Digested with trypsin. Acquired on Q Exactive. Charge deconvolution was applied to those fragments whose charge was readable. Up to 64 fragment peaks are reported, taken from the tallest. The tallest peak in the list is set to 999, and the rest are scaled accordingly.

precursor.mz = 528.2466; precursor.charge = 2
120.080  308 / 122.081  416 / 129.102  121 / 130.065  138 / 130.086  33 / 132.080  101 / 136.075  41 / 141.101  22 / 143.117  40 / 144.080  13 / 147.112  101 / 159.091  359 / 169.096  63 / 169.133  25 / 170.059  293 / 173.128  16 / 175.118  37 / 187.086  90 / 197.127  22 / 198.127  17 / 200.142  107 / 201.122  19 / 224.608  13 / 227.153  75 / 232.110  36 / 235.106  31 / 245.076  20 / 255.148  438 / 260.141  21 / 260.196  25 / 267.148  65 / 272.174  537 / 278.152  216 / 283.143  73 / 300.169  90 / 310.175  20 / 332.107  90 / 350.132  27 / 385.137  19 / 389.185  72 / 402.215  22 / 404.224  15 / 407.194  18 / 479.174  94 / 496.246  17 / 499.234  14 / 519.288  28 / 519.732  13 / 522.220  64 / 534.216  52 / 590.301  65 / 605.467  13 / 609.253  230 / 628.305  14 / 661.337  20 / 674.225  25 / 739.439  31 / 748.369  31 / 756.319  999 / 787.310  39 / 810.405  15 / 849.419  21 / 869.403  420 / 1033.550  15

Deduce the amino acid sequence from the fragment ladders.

Precursor (2+) at m/z 528.2466: neutral mass 1054.479 Da.

y ladder as read from the C-terminus, with water plus a proton (19.018) as the base:
y1 147.112: +128.094 = K
y2 278.152: +131.040 = M
y3 407.194: +129.042 = E
y4 522.220: +115.026 = D
y5 609.253: +87.033 = S
y6 756.319: +147.066 = F
y7 869.403: +113.084 = L/I
Remainder from the last y ion to MH+: 186.08 = W

The matching sequence is WLFSDEMK, which has a calculated mass of 1054.479 Da. The masses do not tell L from I, so that choice is not read from the ladders.

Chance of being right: 99%
Fragment annotation: 120.08 [immonium F], 129.10 [y1-H2O], 130.09 [y1-NH3], 147.11 [y1], 159.09 [immonium W], 235.11 [FS internal], 245.08 [DE internal], 260.14 [y2-H2O], 272.17 [a2], 278.15 [y2], 300.17 [b2], 332.11 [SDE internal], 350.13 [FSD internal], 389.19 [y3-H2O], 407.19 [y3], 479.17 [FSDE internal], 519.73 [precursor-NH3++], 522.22 [y4], 609.25 [y5], 756.32 [y6], 869.40 [y7]